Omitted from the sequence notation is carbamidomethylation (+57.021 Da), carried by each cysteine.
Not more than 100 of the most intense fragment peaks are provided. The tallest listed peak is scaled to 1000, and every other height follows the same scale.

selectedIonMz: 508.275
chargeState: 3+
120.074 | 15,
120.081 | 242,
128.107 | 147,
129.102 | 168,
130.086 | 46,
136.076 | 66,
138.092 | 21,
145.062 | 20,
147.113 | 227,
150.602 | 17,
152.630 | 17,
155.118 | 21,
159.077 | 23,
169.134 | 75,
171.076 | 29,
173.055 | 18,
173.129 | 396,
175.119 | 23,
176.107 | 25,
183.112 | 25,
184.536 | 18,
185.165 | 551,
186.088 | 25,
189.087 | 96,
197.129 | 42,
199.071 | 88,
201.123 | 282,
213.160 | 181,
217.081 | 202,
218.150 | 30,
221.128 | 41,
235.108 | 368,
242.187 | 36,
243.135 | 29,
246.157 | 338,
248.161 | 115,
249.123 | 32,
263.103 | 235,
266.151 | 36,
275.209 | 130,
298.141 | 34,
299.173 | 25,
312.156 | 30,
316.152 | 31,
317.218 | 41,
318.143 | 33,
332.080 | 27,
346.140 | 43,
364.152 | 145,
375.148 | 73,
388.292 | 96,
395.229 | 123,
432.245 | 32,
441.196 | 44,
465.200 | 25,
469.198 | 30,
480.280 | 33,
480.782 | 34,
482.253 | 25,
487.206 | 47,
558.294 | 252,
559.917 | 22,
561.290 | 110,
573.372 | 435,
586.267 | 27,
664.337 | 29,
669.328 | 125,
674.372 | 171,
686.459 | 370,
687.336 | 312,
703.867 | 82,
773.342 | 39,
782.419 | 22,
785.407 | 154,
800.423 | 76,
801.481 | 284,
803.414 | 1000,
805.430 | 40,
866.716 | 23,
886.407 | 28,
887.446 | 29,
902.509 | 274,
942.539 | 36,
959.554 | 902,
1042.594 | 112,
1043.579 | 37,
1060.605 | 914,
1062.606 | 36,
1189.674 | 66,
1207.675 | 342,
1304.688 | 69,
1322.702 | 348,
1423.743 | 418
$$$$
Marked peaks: 120.081 [F immonium], 129.102 [y1-H2O], 130.086 [y1-NH3], 147.113 [y1], 159.077 [internal-TG], 173.129 [a2], 183.112 [b2-H2O], 186.088 [internal-GQ], 189.087 [internal-TD-CO], 199.071 [internal-TD-H2O], 201.123 [b2], 217.081 [internal-TD], 221.128 [internal-FT-CO], 235.108 [internal-DF-CO], 242.187 [internal-LK], 249.123 [internal-FT], 263.103 [internal-DF], 275.209 [y2], 298.141 [b3-H2O], 299.173 [internal-IGQ], 316.152 [b3], 346.140 [internal-TDF-H2O], 364.152 [internal-TDF], 388.292 [y3], 465.200 [internal-TDFT], 480.280 [y9++], 480.782 [y9++ isotope], 573.372 [y5], 686.459 [y6], 703.867 [y13-NH3++], 801.481 [y7], 942.539 [y9-NH3], 959.554 [y9], 1042.594 [y10-H2O], 1043.579 [y10-NH3], 1060.605 [y10], 1189.674 [y11-H2O], 1207.675 [y11], 1304.688 [y12-H2O], 1322.702 [y12], 1423.743 [y13]
Likeliest peptide: VTDFTGTDIGQLKK (99%)
Formula: C67H111N17O23 | Monoisotopic mass: 1521.8039 Da | Bond coverage: 11 of 13 | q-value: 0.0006 | Source protein: Heme oxygenase (LOC113499275, A0A7E5W4D9) | Species: Trichoplusia ni | Precursor neutral mass: 1521.803 Da

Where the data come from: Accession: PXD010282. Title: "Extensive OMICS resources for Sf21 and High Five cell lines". The study's record names Spodoptera frugiperda and Trichoplusia ni. Recorded for this sample: strain: High Five; material: cells; extract: tryptic peptides, high pH reversed-phase prefractionated; method: MaxQuant Andromeda peak list, HCD FTMS. Proteolysis: trypsin. Where isotope peaks gave a fragment's charge, it was converted to its singly charged m/z.